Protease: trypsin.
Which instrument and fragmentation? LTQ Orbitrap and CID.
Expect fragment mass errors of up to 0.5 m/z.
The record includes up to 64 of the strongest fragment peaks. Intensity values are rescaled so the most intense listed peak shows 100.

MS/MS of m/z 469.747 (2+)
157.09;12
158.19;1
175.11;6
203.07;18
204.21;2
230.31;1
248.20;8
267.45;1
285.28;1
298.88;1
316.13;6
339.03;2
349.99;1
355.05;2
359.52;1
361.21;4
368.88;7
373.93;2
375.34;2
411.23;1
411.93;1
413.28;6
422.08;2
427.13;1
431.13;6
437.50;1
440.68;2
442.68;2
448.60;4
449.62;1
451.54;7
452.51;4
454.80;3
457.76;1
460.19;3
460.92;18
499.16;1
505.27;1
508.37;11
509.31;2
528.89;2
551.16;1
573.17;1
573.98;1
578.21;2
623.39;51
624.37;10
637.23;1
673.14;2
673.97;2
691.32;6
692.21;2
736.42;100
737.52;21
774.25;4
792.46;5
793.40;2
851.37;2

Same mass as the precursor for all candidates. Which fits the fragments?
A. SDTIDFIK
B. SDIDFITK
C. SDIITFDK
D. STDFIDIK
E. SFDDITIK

B
Matched fragment ions of the b and y series: 5 for A, 13 for B, 7 for C, 4 for D and 5 for E.

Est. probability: 99%
Ion assignments: 175.11 -> a2, 203.07 -> b2, 248.20 -> y2, 316.13 -> b3, 361.21 -> y3, 368.88 -> y6 2+, 413.28 -> b4-H2O, 431.13 -> b4, 460.92 -> precursor-H2O 2+, 508.37 -> y4, 509.31 -> y4 M+1, 623.39 -> y5, 624.37 -> y5 M+1, 691.32 -> b6, 692.21 -> b6 M+1, 736.42 -> y6, 737.52 -> y6 M+1, 774.25 -> b7-H2O, 792.46 -> b7, 793.40 -> b7 M+1